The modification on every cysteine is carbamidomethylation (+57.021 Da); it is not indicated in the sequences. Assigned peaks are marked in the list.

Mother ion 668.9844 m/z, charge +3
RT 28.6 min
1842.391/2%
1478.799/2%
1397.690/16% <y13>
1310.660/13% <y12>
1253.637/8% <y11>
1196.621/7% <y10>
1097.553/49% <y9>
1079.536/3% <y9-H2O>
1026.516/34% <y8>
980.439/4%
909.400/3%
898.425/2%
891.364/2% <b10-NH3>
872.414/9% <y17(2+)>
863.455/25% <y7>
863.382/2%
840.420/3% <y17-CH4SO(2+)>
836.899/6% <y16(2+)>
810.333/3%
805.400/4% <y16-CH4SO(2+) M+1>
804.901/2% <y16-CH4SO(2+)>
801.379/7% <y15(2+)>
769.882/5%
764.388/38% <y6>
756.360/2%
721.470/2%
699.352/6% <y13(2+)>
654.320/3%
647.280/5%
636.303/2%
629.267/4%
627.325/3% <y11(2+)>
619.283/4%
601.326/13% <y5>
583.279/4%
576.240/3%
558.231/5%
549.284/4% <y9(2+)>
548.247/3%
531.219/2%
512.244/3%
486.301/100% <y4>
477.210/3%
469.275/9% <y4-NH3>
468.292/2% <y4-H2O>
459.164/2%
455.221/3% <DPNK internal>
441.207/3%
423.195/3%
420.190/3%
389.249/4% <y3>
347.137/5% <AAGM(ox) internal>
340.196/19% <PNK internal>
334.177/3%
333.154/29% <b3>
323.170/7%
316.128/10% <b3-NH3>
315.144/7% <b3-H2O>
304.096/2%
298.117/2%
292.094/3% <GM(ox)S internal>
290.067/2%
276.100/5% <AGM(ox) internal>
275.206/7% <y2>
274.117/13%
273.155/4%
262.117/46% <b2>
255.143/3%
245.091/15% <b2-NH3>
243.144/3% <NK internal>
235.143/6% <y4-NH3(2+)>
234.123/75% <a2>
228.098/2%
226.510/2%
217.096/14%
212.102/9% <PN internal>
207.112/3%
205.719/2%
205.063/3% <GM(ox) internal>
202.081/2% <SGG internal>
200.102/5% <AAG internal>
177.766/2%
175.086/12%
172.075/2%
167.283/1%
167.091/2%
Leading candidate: NFAAGM(ox)SGGVAYVYDPNKK (confidence 99%)
Theoretical neutral mass: 2003.9411 Da
Mass error: -4.9 ppm
Share of listed intensity explained: 80%
From protein: Glutamate synthase [NADPH] large chain (Fjoh_2161, A5FHX7)
Measured neutral mass: 2003.931 Da

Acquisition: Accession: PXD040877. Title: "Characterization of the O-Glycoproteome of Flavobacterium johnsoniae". The origin of the sample is Flavobacterium johnsoniae UW101. Conditions of this sample: strain: UW101; material: soluble fraction; extract: SDS-PAGE gel bands, trypsin digest. The sample was digested using trypsin. These spectra were measured on Orbitrap Fusion Lumos.